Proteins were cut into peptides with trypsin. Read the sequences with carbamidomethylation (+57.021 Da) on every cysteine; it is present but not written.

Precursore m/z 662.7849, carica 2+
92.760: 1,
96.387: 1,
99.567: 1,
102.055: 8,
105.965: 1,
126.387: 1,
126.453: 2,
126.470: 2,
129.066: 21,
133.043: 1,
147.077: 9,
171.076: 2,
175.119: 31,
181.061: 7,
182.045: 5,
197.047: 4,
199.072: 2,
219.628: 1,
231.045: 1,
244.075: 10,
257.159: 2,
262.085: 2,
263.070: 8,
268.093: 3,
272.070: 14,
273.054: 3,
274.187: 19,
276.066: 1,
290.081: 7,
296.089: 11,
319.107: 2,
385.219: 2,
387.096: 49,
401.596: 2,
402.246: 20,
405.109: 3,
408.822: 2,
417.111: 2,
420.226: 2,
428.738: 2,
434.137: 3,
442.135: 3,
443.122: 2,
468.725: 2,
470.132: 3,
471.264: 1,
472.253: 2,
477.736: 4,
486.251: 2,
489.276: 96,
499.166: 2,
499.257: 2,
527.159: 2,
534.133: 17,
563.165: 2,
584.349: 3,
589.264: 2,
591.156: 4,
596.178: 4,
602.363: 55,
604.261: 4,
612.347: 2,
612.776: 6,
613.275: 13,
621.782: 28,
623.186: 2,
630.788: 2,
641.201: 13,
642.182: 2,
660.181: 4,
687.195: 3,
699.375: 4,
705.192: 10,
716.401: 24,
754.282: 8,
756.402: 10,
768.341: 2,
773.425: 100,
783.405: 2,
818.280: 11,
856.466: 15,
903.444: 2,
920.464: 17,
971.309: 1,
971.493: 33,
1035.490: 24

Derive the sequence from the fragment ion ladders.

The uncharged mass of the precursor at m/z 662.7849 (2+) is 1323.555 Da.

y series | from C-terminus | start H2O + H+ (19.018):
y1 175.119: +156.101 = R
y2 274.187: +99.068 = V
y3 402.246: +128.059 = Q
y4 489.276: +87.030 = S
y5 602.363: +113.087 = L/I
y6 716.401: +114.038 = N
y7 773.425: +57.024 = G
y8 920.464: +147.039 = M(+15.99)
y9 1035.490: +115.026 = D
The gap from the last y ion to the whole peptide (MH+) is 289.07, which corresponds to tentatively C(+57.02) + E, order unknown

With a proton (1.007) as the starting point, the b ladder from the N-terminus reads:
b2 290.081: +289.074 = tentatively C(+57.02) + E, order unknown
b3 405.109: +115.028 = D

What the steps support is <gap 289.074>DM(ox)GNLSQVR; they leave the rest open. Any L could be I.

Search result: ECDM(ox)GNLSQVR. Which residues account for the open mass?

289.074: EC(cam), 289.073 by calculation
The peptide's calculated mass is 1323.555 Da.

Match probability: 99%
Peak identities: 102.055 (a1), 133.043 (imm C(cam)), 175.119 (y1), 257.159 (y2-NH3), 262.085 (a2), 263.070 (int DM(ox)), 272.070 (b2-H2O), 274.187 (y2), 276.066 (int CD), 290.081 (b2), 319.107 (int M(ox)GN), 385.219 (y3-NH3), 387.096 (b3-H2O), 402.246 (y3), 405.109 (b3), 434.137 (int DM(ox)GN), 471.264 (y4-H2O), 472.253 (y4-NH3), 489.276 (y4), 534.133 (b4-H2O), 584.349 (y5-H2O), 589.264 (y10-H2O++), 591.156 (b5-H2O), 602.363 (y5), 630.788 (prec-CH4SO++), 699.375 (y6-NH3), 705.192 (b6-H2O), 716.401 (y6), 756.402 (y7-NH3), 773.425 (y7), 818.280 (b7-H2O), 856.466 (y8-CH4SO), 903.444 (y8-NH3), 920.464 (y8), 971.493 (y9-CH4SO), 1035.490 (y9)